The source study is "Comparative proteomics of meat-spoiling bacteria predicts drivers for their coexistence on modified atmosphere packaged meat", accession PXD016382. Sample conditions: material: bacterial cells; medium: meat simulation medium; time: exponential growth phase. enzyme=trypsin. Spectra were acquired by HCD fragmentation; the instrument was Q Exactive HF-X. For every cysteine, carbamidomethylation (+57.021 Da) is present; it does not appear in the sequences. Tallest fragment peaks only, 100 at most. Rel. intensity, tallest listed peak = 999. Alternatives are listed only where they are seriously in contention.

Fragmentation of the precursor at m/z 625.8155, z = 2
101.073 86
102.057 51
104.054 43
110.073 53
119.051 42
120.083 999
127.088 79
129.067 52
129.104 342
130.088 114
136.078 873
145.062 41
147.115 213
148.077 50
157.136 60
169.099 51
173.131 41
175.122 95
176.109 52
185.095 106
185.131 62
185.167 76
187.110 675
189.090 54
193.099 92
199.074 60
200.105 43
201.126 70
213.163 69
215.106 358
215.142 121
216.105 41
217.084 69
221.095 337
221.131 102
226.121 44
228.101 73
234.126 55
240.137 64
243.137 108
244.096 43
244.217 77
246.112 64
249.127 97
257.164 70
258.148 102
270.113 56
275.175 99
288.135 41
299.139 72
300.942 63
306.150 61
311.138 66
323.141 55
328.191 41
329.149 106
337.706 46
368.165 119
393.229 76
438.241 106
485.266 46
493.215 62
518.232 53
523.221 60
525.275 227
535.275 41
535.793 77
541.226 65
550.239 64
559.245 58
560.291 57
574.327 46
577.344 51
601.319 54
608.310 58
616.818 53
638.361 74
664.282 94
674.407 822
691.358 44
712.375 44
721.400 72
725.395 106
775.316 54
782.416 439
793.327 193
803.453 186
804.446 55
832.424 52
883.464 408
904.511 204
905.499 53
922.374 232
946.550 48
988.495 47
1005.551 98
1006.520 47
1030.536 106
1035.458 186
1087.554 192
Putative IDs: {"YGFTGSISYQK": "99%"}
Modified residues: none | Chemical formula: C58H83N13O18 | Calculated monoisotopic mass: 1249.5979 Da | Share of listed intensity explained: 43% | Bonds covered: 10 of 10 | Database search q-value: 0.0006 | Protein: Phenylalanine--tRNA ligase beta subunit (pheT, A0AAW8RFV6) | Protein's organism: Carnobacterium divergens | Cleavage: one end was not made by the enzyme | Stretches of unproven order: none
Ions assigned: 147.115 (y_1), 275.175 (y_2), 438.241 (y_3), 525.275 (y_4), 638.361 (y_5), 725.395 (y_6), 782.416 (y_7), 883.464 (y_8), 1030.536 (y_9), 1087.554 (y_10), 221.095 (b_2), 368.165 (b_3), 129.104 (y_1-H2O), 130.088 (y_1-NH3), 257.164 (y_2-H2O), 258.148 (y_2-NH3), 535.275 (y_10-H2O(2+)), 193.099 (a_2), 228.101 (internal TGS-H2O), 246.112 (internal TGS), 306.150 (internal GFT), 101.073 (immonium Q), 120.083 (immonium F), 136.078 (immonium Y)